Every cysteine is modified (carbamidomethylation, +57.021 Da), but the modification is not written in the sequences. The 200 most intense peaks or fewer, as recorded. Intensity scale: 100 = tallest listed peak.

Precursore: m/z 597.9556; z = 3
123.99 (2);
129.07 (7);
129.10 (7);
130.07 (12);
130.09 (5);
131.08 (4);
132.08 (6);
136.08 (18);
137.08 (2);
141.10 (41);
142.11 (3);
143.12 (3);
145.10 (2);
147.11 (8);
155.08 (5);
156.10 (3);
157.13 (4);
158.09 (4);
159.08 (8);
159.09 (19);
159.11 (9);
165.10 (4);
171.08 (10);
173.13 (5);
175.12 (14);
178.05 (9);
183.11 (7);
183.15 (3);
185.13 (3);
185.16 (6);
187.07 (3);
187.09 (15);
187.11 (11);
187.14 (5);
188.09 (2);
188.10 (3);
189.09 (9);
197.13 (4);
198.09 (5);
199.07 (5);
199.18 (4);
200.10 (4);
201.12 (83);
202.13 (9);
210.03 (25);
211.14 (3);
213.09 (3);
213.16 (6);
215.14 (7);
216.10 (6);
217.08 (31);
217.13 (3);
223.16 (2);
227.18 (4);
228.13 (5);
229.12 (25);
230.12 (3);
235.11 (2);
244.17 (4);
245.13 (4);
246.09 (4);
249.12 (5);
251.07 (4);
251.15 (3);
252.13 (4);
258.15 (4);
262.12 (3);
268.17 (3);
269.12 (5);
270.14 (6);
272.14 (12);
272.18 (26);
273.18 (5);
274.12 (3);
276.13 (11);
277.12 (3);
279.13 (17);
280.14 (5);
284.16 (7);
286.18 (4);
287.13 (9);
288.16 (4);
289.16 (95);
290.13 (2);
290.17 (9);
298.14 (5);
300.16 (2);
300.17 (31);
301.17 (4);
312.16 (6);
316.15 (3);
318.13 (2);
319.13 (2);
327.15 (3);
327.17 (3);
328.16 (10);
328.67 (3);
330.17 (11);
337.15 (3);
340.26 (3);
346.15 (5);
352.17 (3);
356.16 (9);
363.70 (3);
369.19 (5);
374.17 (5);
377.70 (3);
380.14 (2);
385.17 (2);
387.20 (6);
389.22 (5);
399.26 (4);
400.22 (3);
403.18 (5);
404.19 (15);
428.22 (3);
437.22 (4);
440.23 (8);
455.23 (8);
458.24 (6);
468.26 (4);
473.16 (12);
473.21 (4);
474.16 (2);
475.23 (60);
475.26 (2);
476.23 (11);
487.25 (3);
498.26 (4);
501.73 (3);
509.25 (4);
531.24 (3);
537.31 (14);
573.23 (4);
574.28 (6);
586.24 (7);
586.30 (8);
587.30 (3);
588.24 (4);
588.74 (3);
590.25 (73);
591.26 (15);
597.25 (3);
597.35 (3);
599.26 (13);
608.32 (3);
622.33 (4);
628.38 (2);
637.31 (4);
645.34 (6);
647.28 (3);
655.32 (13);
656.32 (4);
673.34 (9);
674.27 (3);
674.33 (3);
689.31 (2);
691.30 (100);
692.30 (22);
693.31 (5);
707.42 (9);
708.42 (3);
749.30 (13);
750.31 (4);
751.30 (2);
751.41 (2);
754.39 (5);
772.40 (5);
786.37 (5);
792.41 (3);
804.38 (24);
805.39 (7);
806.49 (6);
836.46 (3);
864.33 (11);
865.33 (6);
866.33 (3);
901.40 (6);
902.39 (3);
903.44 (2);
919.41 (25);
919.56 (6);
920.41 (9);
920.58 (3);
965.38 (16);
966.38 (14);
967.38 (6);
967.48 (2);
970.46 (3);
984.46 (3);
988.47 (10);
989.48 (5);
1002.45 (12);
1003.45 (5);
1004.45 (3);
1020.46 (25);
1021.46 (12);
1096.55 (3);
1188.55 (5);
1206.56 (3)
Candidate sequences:
#1 LWSAQSVTDLTDADNR (firm, 99%)
Error: +0.8 ppm | Neutral mass: 1790.845 Da | Residues whose order the peaks leave open: L1-W2
Identified fragments:
y6+: 691.30
y2+: 289.16
int. VT: 201.12
y5+: 590.25
y4+: 475.23
int. TD: 217.08
b2+: 300.17
a2+: 272.18
int. DL: 229.12
y9+: 1020.46
y8+: 919.41
y7+: 804.38
y6+ M+1: 692.30
immonium W: 159.09
y3+: 404.19
y5+ M+1: 591.26
y1+: 175.12
b6-H2O+: 655.32
y9+ M+1: 1021.46
y9-H2O+: 1002.45
y2-NH3+: 272.14
int. SV: 187.11
int. TDL: 330.17
y4+ M+1: 476.23
b9+: 988.47
int. VT M+1: 202.13
int. SAQ: 287.13
int. SV-CO: 159.11
y2+ M+1: 290.17
int. TD-CO: 189.09
y8+ M+1: 920.41
b6+: 673.34
int. SA: 159.08
b4-H2O+: 440.23
b5+: 586.30
y7+ M+1: 805.39
int. VT-H2O: 183.11
int. LT: 215.14
b3+: 387.20
int. SVT-H2O: 270.14
int. TDL-H2O: 312.16
int. QS: 216.10
y8-H2O+: 901.40
b4+: 458.24
int. SVTD: 403.18
int. TD-H2O: 199.07
a2+ M+1: 273.18
int. SAQS: 374.17
int. LT-CO: 187.14
b3-H2O+: 369.19
b7-H2O+: 754.39
b9+ M+1: 989.48
int. SAQ-H2O: 269.12
y9-H2O+ M+1: 1003.45
y11-H2O+: 1188.55
int. VT-CO: 173.13
int. VTD-H2O: 298.14
b7+: 772.40
y6+ M+2: 693.31
y6++: 346.15
y7-H2O+: 786.37
int. QS-H2O: 198.09
int. WSAQ: 473.21
b2+ M+1: 301.17
int. AQ: 200.10
int. SVT: 288.16
y5-NH3+: 573.23
y1-NH3+: 158.09
int. LT-H2O: 197.13
b6-H2O+ M+1: 656.32
int. SA-CO: 131.08
y11+: 1206.56
b5+ M+1: 587.30
b9-H2O+: 970.46
int. QS-CO: 188.10
b6+ M+1: 674.33
int. DL M+1: 230.12
y6-NH3+: 674.27
int. WS: 274.12
int. VTD: 316.15
int. DA: 187.07
y9-H2O+ M+2: 1004.45
y9-H2O++: 501.73
y6-H2O++: 337.15

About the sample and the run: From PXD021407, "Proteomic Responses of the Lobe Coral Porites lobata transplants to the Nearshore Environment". Source species: Porites lobata. Experimental condition: material: coral fragment; extract: host S9 post-mitochondrial protein fraction, tryptic digest. Digestion was done with trypsin. Instrument = Q Exactive; fragmentation = HCD.